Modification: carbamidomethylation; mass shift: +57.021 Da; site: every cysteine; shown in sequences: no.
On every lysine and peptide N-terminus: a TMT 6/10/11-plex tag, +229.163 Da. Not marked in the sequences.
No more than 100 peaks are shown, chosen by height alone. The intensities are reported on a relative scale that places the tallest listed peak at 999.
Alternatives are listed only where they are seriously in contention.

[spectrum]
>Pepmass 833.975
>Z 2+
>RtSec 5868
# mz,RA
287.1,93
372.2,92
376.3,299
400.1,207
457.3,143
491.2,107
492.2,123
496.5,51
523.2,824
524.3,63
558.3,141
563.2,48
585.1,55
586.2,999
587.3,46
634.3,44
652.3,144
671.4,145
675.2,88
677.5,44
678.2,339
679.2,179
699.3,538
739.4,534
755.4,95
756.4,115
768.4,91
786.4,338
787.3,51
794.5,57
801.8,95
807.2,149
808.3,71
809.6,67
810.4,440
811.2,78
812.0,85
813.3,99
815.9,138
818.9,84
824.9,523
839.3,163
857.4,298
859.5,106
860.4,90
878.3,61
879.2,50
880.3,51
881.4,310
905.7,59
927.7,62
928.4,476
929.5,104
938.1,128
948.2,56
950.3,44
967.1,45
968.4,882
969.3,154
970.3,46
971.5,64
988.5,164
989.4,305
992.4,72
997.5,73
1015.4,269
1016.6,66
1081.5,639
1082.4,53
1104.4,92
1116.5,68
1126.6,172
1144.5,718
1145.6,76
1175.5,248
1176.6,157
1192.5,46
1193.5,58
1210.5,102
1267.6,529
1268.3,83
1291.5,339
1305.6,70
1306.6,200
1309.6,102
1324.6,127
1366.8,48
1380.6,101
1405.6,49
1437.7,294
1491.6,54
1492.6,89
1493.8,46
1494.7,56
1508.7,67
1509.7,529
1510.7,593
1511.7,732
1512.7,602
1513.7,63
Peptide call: GLGEISAASEFK
Probability: 99%
Formula: C69[13C]8H125N15[15N]2O23 | Theoretical neutral mass: 1665.9343 Da | Matched intensity: 59% | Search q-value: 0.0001 | Measured neutral mass: 1665.935 Da
Peak identities:
y1 376.3
y2 523.2
y3 652.3
y4 739.4
y5 810.4
y6 881.4
y7 968.4
y8 1081.5
y9 1210.5
y10 1267.6
y11 1380.6
b1 287.1
b2 400.1
b3 457.3
b4 586.2
b5 699.3
b6 786.4
b7 857.4
b8 928.4
b9 1015.4
b10 1144.5
b11 1291.5
y7-H2O 950.3
y9-H2O 1192.5
y9-NH3 1193.5
b6-H2O 768.4
b7-H2O 839.3
b9-H2O 997.5
b10-H2O 1126.6
a2 372.2
a4 558.3
a5 671.4
a10 1116.5
precursor-H2O++ 824.9
y2 iso1 524.3
b4 iso1 587.3
b6 iso1 787.3
b8 iso1 929.5
y7 iso1 969.3
b9 iso1 1016.6
y8 iso1 1082.4
b10 iso1 1145.6

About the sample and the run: The material is from Homo sapiens. Protein digestion was performed with trypsin. Instrument used: Orbitrap Fusion. Fragmentation used: CID. Fragment m/z values are accurate only to about 0.5.